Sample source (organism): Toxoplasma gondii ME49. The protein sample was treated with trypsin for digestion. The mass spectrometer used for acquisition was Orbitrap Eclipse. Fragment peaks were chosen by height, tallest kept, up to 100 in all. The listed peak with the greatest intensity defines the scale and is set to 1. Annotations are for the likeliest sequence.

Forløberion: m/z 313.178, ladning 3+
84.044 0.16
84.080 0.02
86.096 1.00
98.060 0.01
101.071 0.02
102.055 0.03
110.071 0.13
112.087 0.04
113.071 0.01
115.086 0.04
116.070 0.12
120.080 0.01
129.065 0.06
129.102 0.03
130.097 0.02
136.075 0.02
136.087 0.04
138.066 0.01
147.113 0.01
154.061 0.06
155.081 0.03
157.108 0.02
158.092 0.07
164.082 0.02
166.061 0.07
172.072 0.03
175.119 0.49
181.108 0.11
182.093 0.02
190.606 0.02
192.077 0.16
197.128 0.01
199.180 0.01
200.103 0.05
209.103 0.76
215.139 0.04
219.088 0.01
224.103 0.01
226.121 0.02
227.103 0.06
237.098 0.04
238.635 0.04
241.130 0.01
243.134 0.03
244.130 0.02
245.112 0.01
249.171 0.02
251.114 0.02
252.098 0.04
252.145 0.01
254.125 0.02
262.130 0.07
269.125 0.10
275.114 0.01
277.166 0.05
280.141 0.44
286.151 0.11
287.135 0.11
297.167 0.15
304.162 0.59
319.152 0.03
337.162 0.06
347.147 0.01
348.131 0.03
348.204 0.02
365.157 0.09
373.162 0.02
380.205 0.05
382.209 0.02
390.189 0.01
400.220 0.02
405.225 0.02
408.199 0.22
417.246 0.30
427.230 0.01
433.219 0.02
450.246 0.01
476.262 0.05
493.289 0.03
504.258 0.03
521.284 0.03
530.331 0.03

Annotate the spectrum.
immonium L/I: 86.096
b2: 209.103
y2: 304.162
y1: 175.119
b3: 280.141
y3: 417.246
b4: 408.199
immonium E-H2O: 84.044
immonium H: 110.071
a2: 181.108
y2-H2O: 286.151
y2-NH3: 287.135
y1-NH3: 158.092
b3-H2O: 262.130
HAQ internal: 337.162
a4: 380.205
AQ internal: 200.103
IE-CO internal: 215.139
immonium R-NH3: 112.087
immonium E: 102.055
b5: 521.284
y4: 530.331
IE internal: 243.134
a5: 493.289
b5-NH3: 504.258
immonium Q: 101.071
y3-NH3: 400.220
y1-H2O: 157.108
b7++: 382.209
b4-H2O: 390.189
HAQL internal: 450.246
a3: 252.145

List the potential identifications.
AHAQLIER (confidence 99%)

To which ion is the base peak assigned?
That's immonium L/I at m/z 86.096, in other words the immonium ion of leucine or isoleucine.

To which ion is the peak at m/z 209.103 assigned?
m/z 209.103 is identified as b2, representing the first 2 residues (AH), charge 1+.

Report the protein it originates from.
Rhoptry neck protein 4 (RON4, B6KJ32), residues 606 to 613; the same sequence is also encoded elsewhere (other genes: 1).

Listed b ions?
b2, b3, b4, b5 and b7.